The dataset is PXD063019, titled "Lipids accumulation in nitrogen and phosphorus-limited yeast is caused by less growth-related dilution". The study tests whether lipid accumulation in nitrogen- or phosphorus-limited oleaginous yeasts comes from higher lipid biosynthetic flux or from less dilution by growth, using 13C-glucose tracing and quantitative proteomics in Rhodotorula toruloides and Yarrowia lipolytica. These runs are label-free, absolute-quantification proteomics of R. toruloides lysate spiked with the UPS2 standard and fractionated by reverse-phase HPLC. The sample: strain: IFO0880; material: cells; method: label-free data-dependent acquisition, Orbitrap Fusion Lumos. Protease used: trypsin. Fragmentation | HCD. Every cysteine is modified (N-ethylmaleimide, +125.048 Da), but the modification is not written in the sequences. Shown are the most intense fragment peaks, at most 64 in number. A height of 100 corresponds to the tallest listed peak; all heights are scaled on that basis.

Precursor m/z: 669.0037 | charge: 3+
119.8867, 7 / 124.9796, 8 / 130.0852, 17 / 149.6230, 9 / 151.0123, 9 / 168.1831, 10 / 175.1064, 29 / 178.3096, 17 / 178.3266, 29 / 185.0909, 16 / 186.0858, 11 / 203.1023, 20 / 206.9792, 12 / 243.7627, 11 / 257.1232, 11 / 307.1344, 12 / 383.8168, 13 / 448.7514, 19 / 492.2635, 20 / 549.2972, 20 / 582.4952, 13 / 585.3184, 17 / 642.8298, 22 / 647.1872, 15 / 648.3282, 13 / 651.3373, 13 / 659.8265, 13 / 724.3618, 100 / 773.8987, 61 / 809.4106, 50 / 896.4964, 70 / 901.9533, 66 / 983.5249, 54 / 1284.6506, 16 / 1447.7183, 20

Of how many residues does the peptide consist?
Residues: 19.

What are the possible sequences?
TTGQAVYDSVSPLHSLSSR
Probability correct: 0.99

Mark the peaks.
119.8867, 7 unassigned / 124.9796, 8 unassigned / 130.0852, 17 unassigned / 149.6230, 9 unassigned / 151.0123, 9 unassigned / 168.1831, 10 unassigned / 175.1064, 29 a2 / 178.3096, 17 unassigned / 178.3266, 29 unassigned / 185.0909, 16 b2-H2O / 186.0858, 11 int(GQ) / 203.1023, 20 b2 / 206.9792, 12 unassigned / 243.7627, 11 unassigned / 257.1232, 11 int(GQA) / 307.1344, 12 unassigned / 383.8168, 13 unassigned / 448.7514, 19 y8²⁺ / 492.2635, 20 y9²⁺ / 549.2972, 20 y5 / 582.4952, 13 unassigned / 585.3184, 17 y11²⁺ / 642.8298, 22 y12²⁺ / 647.1872, 15 unassigned / 648.3282, 13 unassigned / 651.3373, 13 unassigned / 659.8265, 13 unassigned / 724.3618, 100 y13²⁺ / 773.8987, 61 y14²⁺ / 809.4106, 50 y15²⁺ / 896.4964, 70 y8 / 901.9533, 66 y17²⁺ / 983.5249, 54 y9 / 1284.6506, 16 y12 / 1447.7183, 20 y13

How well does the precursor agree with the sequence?
-1.0 ppm, based on a calculated m/z of 669.0044.

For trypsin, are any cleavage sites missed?
Count: 0.

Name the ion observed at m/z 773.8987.
At m/z 773.8987: y14²⁺, corresponding to the last 14 residues (VYDSVSPLHSLSSR), charge 2+.

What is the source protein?
RHTO0S04e01552g1_1 (RHTO0S_04e01552g, A0A061AUR9, Rhodotorula toruloides), residues 19 to 37; the same sequence is also encoded elsewhere (other genes: 2).